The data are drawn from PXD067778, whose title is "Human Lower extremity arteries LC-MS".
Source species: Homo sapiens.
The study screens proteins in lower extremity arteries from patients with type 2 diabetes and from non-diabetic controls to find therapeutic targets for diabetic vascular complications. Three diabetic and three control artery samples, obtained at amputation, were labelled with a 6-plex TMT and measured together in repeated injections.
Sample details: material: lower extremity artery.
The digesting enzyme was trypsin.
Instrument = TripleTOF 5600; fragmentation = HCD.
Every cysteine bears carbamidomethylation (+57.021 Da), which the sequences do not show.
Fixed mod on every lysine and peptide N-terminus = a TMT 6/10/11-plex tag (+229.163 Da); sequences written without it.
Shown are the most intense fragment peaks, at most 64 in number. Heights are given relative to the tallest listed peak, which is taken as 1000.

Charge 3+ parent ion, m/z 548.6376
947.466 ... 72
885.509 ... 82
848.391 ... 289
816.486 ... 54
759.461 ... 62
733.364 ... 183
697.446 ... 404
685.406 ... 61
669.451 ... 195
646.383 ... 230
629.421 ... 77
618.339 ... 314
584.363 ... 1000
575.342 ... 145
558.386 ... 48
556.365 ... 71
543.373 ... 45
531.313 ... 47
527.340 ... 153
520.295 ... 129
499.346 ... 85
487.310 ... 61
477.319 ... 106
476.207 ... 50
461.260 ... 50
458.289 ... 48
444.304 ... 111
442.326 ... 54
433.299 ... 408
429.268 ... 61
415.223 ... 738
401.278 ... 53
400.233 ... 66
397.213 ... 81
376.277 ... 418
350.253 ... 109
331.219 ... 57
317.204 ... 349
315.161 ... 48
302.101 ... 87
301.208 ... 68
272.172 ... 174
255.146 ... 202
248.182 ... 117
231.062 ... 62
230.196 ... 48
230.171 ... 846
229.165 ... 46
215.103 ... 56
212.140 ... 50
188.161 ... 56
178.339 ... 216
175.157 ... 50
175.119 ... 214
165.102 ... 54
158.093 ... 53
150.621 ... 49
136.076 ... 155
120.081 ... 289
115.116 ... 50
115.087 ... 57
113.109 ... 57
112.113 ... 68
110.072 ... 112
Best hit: SPLGLVDDAFQPR
Chance of being right: 0.99
Lower-ranked matches: n/a
Modified residues: only the fixed ones; Elemental formula: C71[13C]4H119N18[15N]O22; Backbone bonds with an ion: 10 of 12; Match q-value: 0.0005; Protein: Isoform 2 of Synaptopodin-2 (SYNPO2, Q9UMS6-2); Residues: 1138-1150; Protein's organism: Homo sapiens
Fragment ions:
mz,ion
120.081,imm. F
158.093,y1-NH3+
175.119,y1+
230.171,intact tag
255.146,y2-NH3+
272.172,y2+
302.101,int DDA
317.204,b1+
400.233,y3+
499.346,a3+
527.340,b3+
556.365,a4+
584.363,b4+
618.339,y5+
669.451,a5+
697.446,b5+
733.364,y6+
848.391,y7+
947.466,y8+